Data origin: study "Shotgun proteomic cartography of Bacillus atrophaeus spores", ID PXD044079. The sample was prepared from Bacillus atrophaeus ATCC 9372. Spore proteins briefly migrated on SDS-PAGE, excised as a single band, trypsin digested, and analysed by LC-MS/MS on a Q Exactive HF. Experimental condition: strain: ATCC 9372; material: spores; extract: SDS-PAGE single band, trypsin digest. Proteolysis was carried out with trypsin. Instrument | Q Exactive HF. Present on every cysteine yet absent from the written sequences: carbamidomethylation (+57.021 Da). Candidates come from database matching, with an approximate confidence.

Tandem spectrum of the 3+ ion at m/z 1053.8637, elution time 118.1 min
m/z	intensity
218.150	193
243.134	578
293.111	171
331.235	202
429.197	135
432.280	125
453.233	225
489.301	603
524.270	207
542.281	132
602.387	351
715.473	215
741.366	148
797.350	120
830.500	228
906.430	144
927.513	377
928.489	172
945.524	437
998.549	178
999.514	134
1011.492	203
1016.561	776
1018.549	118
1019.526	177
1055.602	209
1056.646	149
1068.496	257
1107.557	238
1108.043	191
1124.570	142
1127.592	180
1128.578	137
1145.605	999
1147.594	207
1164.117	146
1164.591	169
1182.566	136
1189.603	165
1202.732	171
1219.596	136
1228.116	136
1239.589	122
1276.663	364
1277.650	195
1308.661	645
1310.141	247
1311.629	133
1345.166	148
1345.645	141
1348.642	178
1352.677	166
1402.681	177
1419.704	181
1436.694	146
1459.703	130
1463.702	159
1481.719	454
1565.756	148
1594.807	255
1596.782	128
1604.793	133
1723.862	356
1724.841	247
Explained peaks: 218.150 is y2; 243.134 is b2; 293.111 is int(YE); 331.235 is y3; 432.280 is y4; 453.233 is b4-H2O; 489.301 is y5; 524.270 is b5-H2O; 542.281 is b5; 602.387 is y6; 715.473 is y7; 741.366 is b12++; 830.500 is y8; 927.513 is y9-H2O; 928.489 is b8-H2O; 945.524 is y9; 998.549 is y10-H2O; 1016.561 is y10; 1107.557 is y19++; 1108.043 is b18++; 1127.592 is y11-H2O; 1128.578 is y11-NH3; 1145.605 is y11; 1189.603 is b10; 1219.596 is y21-NH3++; 1228.116 is y21++; 1308.661 is y12; 1345.166 is y23++; 1352.677 is b11; 1402.681 is y24++; 1419.704 is y13-NH3; 1463.702 is b12-H2O; 1481.719 is b12; 1565.756 is y14; 1594.807 is b13; 1723.862 is b14
Peptide call: ELLDAYQISRYELEQYEADDIIGTLAK 99%
Formula: C141H219N33O49; Backbone bonds with an ion: 22 of 26; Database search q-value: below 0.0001; Taxon: Bacillus atrophaeus; Neutral mass: 3158.569 Da; Residues whose order the peaks leave open: E1-L2, Q7-I8, S9-R10, A26-K27